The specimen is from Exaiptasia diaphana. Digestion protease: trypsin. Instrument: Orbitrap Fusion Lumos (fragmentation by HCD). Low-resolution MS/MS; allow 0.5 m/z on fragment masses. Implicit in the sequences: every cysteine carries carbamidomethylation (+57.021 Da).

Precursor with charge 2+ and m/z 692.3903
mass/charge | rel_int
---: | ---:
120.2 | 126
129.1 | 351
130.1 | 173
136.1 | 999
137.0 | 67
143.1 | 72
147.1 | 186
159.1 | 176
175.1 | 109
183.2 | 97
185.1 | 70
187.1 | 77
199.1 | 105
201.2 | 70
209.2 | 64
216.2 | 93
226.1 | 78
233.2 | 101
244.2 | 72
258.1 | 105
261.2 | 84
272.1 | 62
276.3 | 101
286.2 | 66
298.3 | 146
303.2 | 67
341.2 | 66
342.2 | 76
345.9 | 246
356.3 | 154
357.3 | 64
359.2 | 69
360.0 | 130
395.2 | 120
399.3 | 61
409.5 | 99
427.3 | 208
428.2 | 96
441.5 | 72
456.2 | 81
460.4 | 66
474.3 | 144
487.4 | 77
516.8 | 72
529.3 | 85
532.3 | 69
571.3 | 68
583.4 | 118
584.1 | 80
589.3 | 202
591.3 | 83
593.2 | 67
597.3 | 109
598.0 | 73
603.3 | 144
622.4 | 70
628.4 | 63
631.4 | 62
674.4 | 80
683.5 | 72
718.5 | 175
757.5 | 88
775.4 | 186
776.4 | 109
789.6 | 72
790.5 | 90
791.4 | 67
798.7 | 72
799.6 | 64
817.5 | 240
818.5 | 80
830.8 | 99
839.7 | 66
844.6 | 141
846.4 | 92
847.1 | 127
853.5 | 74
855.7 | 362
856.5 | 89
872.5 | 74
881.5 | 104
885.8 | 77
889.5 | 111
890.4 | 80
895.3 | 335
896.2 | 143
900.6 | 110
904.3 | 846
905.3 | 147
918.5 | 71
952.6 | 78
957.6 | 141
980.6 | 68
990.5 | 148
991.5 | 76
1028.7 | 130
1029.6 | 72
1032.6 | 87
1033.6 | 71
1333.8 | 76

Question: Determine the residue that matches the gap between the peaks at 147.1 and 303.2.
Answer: Gap of 156.1 observed, consistent with residue mass 156.1 for arginine (R).

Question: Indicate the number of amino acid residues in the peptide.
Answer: Peptide length = 12 residues.

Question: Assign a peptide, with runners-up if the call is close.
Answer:
#1 AFHALAEDILRK | 99%

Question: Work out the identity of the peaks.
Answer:
F immonium: 120.2
y1-18: 129.1
y1: 147.1
b2-18: 201.2
y2-17: 286.2
y2: 303.2
b3: 356.3
b4: 427.3
y10^2 or a6: 583.4
precursor-18^2: 683.5
y7: 844.6
y8: 957.6
y9: 1028.7
y9+i: 1029.6

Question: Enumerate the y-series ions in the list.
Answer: y1, y2, y7, y8 and y9.

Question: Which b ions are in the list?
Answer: b3 and b4.

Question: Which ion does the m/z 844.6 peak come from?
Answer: The peak at m/z 844.6 is y7: the last 7 residues (AEDILRK), charge 1+.

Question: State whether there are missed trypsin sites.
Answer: Cleavage was missed after R11, for a total of 1.